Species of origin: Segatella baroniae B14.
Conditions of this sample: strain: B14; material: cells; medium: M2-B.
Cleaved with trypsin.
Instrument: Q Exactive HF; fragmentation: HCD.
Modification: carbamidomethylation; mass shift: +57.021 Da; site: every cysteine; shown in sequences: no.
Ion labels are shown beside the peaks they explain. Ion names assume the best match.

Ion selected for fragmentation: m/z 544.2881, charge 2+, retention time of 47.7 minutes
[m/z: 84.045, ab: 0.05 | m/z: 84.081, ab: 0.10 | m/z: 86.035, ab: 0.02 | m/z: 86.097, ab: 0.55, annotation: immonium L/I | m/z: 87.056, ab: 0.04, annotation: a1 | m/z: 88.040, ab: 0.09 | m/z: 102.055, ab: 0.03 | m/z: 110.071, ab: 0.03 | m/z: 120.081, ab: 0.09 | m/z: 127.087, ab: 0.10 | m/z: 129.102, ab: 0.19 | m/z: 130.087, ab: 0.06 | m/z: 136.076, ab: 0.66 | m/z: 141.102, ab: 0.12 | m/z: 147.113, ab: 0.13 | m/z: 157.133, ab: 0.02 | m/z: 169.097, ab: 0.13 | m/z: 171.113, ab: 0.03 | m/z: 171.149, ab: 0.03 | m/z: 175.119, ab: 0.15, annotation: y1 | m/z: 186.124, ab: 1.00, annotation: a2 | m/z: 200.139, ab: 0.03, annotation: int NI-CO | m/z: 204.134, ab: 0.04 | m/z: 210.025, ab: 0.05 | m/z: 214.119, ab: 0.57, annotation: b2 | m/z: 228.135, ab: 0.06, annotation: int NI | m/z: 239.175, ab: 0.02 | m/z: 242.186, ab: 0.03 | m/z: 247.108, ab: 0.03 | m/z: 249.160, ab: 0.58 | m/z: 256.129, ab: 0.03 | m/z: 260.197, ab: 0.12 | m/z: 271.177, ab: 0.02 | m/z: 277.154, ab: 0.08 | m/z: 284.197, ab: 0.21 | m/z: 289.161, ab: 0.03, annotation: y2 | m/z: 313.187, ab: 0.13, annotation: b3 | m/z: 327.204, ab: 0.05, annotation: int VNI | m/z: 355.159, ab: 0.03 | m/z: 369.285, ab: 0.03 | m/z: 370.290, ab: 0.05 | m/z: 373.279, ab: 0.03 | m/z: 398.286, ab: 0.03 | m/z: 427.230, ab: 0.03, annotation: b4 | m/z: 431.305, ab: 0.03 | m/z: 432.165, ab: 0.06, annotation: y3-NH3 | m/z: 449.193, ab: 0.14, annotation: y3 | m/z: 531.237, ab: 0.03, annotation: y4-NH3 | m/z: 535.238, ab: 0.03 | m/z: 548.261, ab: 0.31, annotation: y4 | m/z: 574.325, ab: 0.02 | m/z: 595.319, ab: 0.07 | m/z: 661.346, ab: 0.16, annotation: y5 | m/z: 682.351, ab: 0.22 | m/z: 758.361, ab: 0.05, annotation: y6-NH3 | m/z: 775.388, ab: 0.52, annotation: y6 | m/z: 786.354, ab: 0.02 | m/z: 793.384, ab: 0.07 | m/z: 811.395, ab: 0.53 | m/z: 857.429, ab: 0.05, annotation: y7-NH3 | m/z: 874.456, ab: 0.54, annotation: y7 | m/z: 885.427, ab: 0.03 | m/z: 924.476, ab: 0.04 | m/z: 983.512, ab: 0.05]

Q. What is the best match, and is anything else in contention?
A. NVVNIVCNR - 99%
Likely co-fragmented peptide: YIESGSYLR [z=2] - 277.154 [b2], 595.319 [y5], 682.351 [y6], 811.395 [y7], 924.476 [y8]